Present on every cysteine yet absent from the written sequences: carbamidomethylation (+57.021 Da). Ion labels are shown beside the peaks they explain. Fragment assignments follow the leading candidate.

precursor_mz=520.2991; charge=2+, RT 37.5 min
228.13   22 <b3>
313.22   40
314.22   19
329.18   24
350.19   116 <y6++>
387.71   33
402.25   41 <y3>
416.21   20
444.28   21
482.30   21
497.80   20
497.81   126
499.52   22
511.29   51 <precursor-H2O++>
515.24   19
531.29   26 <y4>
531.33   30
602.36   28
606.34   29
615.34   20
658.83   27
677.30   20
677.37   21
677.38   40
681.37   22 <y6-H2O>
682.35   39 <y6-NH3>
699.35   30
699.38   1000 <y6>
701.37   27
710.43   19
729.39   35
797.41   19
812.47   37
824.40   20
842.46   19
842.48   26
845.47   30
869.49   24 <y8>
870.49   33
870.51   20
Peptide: GLGIPAENIR (99%)
Modified residues: none
Chemical formula: C45H78N14O14
Calculated monoisotopic mass: 1038.5822 Da
Precursor error: +1.4 ppm
Matched intensity: 60%
Backbone bonds with an ion: 5 of 9
Organism: Candidatus Lokiarchaeum
Order not fixed by the main ion series: G1-L2, P5-A6, N8-R10

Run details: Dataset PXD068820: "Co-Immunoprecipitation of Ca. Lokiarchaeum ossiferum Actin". The sample under study is from Candidatus Lokiarchaeum ossiferum. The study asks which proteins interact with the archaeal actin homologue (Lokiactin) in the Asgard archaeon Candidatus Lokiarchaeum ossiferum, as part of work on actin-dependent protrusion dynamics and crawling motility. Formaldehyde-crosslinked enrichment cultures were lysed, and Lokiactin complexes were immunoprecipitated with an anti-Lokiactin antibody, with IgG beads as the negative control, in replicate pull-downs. Experimental condition: material: formaldehyde-crosslinked cell lysate; treatment: anti-Lokiactin antibody pull-down; extract: immunoprecipitation, on-bead digest. The sample was digested using trypsin. Measured on timsTOF HT.